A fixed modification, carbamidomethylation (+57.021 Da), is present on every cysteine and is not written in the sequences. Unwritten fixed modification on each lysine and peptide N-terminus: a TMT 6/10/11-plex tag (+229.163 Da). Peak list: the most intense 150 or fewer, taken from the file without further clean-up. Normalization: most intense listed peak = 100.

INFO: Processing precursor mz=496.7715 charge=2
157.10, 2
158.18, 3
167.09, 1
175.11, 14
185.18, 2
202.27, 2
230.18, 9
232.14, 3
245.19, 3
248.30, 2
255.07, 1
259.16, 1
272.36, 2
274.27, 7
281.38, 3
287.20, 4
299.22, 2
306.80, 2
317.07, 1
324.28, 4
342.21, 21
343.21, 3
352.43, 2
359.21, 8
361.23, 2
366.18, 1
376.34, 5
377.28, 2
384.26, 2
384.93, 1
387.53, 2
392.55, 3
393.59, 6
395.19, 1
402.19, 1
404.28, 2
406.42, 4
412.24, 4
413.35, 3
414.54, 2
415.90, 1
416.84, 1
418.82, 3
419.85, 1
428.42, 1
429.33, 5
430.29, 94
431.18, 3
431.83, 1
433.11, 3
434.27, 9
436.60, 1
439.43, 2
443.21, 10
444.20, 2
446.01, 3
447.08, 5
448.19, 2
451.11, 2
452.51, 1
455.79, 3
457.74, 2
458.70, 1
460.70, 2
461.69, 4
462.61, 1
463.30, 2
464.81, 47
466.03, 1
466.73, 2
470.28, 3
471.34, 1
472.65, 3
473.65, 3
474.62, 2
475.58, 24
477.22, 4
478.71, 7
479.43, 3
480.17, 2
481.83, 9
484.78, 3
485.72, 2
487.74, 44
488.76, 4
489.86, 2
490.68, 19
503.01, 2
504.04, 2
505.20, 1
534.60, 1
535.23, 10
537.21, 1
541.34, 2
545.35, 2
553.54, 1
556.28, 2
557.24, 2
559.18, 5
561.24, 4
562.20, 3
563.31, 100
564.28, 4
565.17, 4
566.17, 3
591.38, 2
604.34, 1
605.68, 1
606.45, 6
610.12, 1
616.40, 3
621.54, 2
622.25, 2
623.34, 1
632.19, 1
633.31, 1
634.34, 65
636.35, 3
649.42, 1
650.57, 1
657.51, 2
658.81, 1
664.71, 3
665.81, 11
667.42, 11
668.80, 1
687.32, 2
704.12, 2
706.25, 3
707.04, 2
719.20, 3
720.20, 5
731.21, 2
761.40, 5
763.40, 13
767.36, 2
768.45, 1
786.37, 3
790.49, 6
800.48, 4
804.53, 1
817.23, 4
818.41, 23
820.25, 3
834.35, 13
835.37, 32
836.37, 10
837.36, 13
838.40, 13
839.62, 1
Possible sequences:
1. GFEAPSR, 60%
2. other, 40%
Interpreted peaks: 359.21: y3, 287.20: b1, 434.27: b2, 563.31: b3, 634.34: b4, 818.41: b6, 412.24: y4-18

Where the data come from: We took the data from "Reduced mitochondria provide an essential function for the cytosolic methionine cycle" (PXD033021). Taxon: Paratrimastix pyriformis. Recorded for this sample: material: cells; tmt channels: differential centrifugation subcellular fractions (LOPIT). Proteins were digested with trypsin. Fragmentation was carried out by CID, with Orbitrap Fusion as the instrument.